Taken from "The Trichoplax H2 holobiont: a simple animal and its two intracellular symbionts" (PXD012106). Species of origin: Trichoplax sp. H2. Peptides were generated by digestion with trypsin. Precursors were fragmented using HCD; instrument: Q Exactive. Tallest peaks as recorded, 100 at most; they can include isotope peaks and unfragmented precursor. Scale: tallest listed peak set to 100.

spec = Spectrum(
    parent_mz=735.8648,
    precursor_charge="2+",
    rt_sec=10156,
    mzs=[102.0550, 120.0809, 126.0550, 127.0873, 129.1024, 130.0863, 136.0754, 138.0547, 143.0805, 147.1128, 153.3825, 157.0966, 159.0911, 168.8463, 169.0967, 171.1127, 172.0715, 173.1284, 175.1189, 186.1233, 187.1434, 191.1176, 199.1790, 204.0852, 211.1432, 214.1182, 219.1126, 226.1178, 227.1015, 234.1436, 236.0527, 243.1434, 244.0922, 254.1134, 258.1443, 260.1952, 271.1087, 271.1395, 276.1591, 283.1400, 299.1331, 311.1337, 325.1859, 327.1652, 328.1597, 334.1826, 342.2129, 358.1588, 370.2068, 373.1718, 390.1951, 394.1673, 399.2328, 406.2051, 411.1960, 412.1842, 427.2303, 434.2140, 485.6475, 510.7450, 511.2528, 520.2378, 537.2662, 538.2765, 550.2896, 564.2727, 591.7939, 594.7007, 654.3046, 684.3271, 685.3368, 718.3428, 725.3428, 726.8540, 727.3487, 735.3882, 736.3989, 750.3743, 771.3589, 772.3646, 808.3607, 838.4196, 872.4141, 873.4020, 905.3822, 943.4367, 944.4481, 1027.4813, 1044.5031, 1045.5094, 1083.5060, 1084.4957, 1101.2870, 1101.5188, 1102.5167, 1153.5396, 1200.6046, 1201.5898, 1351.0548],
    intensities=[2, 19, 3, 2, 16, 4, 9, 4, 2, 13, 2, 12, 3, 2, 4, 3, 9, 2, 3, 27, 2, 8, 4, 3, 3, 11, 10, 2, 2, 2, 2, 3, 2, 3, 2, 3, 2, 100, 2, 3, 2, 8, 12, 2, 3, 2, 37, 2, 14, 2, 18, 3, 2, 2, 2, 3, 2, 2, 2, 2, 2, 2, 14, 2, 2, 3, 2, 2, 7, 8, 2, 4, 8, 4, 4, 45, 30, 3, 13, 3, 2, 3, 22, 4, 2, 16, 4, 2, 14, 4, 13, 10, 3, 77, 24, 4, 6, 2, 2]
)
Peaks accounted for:
* 147.11 = y(1)
* 276.16 = y(2)
* 390.20 = y(3)
* 537.27 = y(4)
* 684.33 = y(5)
* 771.36 = y(6)
* 872.41 = y(7)
* 943.44 = y(8)
* 1044.50 = y(9)
* 1101.52 = y(10)
* 1200.60 = y(11)
* 157.10 = b(2)
* 271.14 = b(3)
* 370.21 = b(4)
* 427.23 = b(5)
* 130.09 = y(1)-NH3
* 258.14 = y(2)-H2O
* 373.17 = y(3)-NH3
* 520.24 = y(4)-NH3
* 1027.48 = y(9)-NH3
* 1083.51 = y(10)-H2O
* 1084.50 = y(10)-NH3
* 591.79 = y(11)-H2O 2+
* 254.11 = b(3)-NH3
* 511.25 = b(6)-NH3
* 129.10 = a(2)
* 243.14 = a(3)
* 342.21 = a(4)
* 399.23 = a(5)
* 726.85 = precursor-H2O 2+
* 172.07 = internal-GN
* 186.12 = internal-NV-CO
* 214.12 = internal-NV
* 244.09 = internal-NE
* 328.16 = internal-GNVG
* 102.06 = imm. E
* 120.08 = imm. F
* 685.34 = y(5) iso1
* 772.36 = y(6) iso1
* 944.45 = y(8) iso1
* 1045.51 = y(9) iso1
* 1102.52 = y(10) iso1
Peptide: VGNVGTATSFFNEK [confident, 99%]
Calculated monoisotopic mass: 1469.7151 Da
Intensity explained: 67%
Backbone bonds with an ion: 12 of 13
From protein: RNA helicase (TRIADDRAFT_33552, B3SCV4)
Precursor neutral mass: 1469.715 Da